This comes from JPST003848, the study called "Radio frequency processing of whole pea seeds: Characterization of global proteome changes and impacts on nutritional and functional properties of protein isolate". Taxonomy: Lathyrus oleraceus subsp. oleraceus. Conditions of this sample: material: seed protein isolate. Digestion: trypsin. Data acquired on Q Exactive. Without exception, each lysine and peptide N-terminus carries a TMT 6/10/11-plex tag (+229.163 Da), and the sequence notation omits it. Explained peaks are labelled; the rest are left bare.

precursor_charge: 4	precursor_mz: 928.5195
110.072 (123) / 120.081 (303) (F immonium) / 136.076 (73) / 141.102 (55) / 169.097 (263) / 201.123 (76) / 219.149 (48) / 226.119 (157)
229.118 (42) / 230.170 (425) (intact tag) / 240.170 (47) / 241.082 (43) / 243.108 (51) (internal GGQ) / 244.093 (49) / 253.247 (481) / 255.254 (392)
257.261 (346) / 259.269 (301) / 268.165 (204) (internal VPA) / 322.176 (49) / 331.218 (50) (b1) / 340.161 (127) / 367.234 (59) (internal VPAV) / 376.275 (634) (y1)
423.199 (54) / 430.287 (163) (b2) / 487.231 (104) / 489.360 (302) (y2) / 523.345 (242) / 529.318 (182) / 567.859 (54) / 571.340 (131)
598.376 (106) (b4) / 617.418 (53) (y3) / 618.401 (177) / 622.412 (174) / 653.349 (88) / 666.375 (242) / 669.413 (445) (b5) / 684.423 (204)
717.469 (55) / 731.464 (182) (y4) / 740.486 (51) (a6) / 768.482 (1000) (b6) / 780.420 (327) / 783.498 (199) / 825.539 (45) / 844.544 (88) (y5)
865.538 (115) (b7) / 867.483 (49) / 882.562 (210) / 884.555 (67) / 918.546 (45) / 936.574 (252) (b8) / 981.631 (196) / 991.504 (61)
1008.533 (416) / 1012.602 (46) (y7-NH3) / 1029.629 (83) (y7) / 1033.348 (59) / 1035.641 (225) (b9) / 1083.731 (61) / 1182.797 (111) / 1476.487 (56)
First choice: TVPAAVPAVVFLSGGQSEEEASVNLNAINQIK
Certainty: 90%
PTMs: only the fixed ones; Molecular formula: C159[13C]8H274N40[15N]2O52; Explained intensity: 44%; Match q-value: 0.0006; Precursor neutral mass: 3710.049 Da